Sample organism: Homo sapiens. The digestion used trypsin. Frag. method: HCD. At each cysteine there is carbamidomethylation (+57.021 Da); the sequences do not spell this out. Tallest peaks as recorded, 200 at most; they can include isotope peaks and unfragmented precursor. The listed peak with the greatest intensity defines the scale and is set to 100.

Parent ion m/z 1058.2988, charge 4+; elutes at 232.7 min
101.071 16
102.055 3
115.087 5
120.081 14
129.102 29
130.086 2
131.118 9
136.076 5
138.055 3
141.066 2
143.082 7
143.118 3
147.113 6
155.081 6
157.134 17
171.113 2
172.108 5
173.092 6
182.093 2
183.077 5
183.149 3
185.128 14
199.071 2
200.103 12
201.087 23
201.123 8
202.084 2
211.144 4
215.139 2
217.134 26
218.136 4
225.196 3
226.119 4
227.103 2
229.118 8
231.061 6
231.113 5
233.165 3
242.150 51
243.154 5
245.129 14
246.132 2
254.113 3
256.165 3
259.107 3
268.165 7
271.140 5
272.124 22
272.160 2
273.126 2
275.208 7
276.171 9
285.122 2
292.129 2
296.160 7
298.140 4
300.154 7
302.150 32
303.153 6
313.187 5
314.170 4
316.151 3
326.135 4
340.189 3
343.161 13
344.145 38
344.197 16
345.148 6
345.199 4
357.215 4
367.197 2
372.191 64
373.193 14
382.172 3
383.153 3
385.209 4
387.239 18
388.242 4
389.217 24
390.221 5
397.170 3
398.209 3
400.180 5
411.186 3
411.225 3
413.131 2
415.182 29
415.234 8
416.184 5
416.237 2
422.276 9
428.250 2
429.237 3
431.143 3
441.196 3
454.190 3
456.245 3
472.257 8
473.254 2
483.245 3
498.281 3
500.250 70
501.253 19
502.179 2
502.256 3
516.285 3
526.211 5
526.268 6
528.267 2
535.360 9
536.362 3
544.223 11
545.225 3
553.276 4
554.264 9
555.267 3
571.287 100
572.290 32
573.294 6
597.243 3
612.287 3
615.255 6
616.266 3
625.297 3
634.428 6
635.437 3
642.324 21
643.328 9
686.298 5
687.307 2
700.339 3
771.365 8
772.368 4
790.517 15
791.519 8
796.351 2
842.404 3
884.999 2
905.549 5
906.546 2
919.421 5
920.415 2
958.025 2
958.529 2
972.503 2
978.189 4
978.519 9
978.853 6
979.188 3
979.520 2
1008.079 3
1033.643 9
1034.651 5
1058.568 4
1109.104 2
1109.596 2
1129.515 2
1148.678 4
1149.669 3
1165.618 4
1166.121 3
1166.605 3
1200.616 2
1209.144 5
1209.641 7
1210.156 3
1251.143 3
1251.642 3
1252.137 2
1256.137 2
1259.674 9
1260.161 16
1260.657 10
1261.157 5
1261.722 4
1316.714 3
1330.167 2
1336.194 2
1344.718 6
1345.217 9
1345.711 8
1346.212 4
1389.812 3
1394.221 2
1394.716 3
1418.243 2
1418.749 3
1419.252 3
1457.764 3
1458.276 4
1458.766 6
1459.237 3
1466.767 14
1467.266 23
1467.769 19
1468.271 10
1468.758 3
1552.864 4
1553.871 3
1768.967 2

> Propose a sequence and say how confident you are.
* [Gln->pyro-Glu]-QFLQAAEAIDDIPFGITSNSDVFSKYQLDKDGVVLFKK (99%)

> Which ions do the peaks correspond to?
y1 147.113
y2 275.208
y3 422.276
y4 535.360
y5 634.428
y7 790.517
y8 905.549
y9 1033.643
y12 1389.812
y13 1552.864
y20++ 1165.618
y21++ 1209.144
y24++ 1344.718
y25++ 1418.243
y26++ 1466.767
y26+++ 978.189
b2 259.107
b3 372.191
b4 500.250
b5 571.287
b6 642.324
b7 771.365
b8 842.404
y1-H2O 129.102
y1-NH3 130.086
y21-NH3++ 1200.616
y22-NH3++ 1251.143
y24-NH3++ 1336.194
y26-H2O++ 1457.764
b5-H2O 553.276
b5-NH3 554.264
b6-NH3 625.297
a2 231.113
a3 344.197
a4 472.257
int AAE-H2O 254.113
int GVV 256.165
int QAA 271.140
int AAE 272.124
int GIT 272.160
int EAI-H2O 296.160
int AID 300.154
int PFG 302.150
int LQA 313.187
int EAI 314.170
int AAEA 343.161
int IDD 344.145
int LDK 357.215
int AEAI 385.209
int FLQ 389.217
int QAAE 400.180
int AIDD 415.182
int IPFG 415.234
int DDIP 441.196
int PFGIT 516.285
int FSKY 526.268
imm(Q) 101.071
imm(E) 102.055
imm(F) 120.081
imm(Y) 136.076
int AAE isotope 273.126
int PFG isotope 303.153
int IDD isotope 345.148
a3 isotope 345.199
b3 isotope 373.193
int FLQ isotope 390.221
int AIDD isotope 416.184
int IPFG isotope 416.237
b4 isotope 501.253
b4 2nd isotope 502.256
y4 isotope 536.362
b5-NH3 isotope 555.267
b5 isotope 572.290
b5 2nd isotope 573.294
y5 isotope 635.437
b6 isotope 643.328
b7 isotope 772.368
y7 isotope 791.519
y8 isotope 906.546
y26+++ isotope 978.519
y26+++ 2nd isotope 978.853
y26+++ 3rd isotope 979.188
y9 isotope 1034.651
y20++ isotope 1166.121
y21++ isotope 1209.641
y22-NH3++ isotope 1251.642
y22-NH3++ 2nd isotope 1252.137
y24++ isotope 1345.217
y24++ 2nd isotope 1345.711
y24++ 3rd isotope 1346.212
y25++ isotope 1418.749
y25++ 2nd isotope 1419.252
y26-H2O++ isotope 1458.276
y26-H2O++ 2nd isotope 1458.766
y26++ isotope 1467.266
y26++ 2nd isotope 1467.769
y26++ 3rd isotope 1468.271
y13 isotope 1553.871

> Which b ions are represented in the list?
b2, b3, b4, b5, b6, b7 and b8.

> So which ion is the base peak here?
m/z 571.287 is b5: the first 5 residues (QFLQA), charge 1+.